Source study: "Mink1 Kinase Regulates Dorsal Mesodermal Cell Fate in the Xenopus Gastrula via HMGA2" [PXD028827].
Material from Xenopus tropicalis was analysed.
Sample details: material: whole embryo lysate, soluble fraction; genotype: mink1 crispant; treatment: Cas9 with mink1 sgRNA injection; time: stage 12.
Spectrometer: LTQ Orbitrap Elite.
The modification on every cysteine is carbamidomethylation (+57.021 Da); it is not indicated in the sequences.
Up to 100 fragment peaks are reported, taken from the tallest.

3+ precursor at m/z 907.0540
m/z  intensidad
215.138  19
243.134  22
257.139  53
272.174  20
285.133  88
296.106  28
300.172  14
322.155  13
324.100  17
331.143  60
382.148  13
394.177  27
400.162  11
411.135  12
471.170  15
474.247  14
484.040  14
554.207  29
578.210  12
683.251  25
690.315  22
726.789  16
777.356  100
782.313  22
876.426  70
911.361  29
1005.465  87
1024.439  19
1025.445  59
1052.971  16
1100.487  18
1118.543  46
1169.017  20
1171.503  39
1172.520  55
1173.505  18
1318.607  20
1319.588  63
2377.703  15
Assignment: none found